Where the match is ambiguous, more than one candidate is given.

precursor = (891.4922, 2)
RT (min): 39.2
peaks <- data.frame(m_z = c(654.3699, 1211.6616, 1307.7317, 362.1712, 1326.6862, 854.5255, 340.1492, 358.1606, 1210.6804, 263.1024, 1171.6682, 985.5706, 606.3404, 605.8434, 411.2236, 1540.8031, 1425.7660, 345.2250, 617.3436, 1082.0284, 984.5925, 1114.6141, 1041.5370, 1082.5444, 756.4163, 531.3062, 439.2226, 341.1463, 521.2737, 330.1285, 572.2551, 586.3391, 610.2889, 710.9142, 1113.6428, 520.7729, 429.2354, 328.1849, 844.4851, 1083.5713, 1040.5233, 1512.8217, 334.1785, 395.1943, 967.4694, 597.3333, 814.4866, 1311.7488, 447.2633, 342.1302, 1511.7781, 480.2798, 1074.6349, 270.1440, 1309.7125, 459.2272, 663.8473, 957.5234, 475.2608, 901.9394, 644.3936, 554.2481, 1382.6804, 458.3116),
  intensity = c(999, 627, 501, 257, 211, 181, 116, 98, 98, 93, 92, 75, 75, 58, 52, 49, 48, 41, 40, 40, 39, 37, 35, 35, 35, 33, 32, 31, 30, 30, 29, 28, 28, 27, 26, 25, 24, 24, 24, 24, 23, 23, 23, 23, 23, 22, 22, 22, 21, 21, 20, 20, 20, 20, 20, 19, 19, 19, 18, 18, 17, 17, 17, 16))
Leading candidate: FDVLPPEGLNLEAVLR - very high
Modifications: none
Monoisotopic mass: 1780.9723 Da
Error: -1.4 ppm
Explained intensity: 49%
Protein match: Large ribosomal subunit protein uL4 (rplD, Q1D774)
Taxon: Myxococcus xanthus
Precursor neutral mass: 1780.970 Da
Order not shown by the fragments: F1-D2, G8-L9, L11-E12, A13-R16
Interpreted peaks:
263.1024 b2
328.1849 int. DVL
334.1785 a3
362.1712 b3
447.2633 a4
458.3116 y4
475.2608 b4
597.3333 y11-NH3++
605.8434 y11++
606.3404 y11++ M+1
654.3699 y12++
710.9142 y13++
814.4866 y7
984.5925 y9
1082.5444 b10
1113.6428 y10
1210.6804 y11
1307.7317 y12
Likely co-fragmented peptide: ELDVDPEMPLLWAVR, 2+, precursor 891.96. Ions: y3 345.2250, b3 358.1606, y4 531.3062, b5 572.2551, y7 854.5255, y8 985.5706, y9 1114.6141, y10 1211.6616, y11 1326.6862, y12 1425.7660

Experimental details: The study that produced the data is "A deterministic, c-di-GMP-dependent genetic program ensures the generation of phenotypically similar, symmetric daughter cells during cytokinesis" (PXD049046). The sample was sourced from Myxococcus xanthus. Experimental condition: material: cells; treatment: biotin 100 µM and cephalexin 35 µg/ml; time: 4 h; medium: 1% CTT liquid medium; extract: streptavidin enrichment of biotinylated proteins, on-bead tryptic digest. The proteins had been digested by trypsin. Instrument: Orbitrap Exploris 480 (fragmentation by HCD).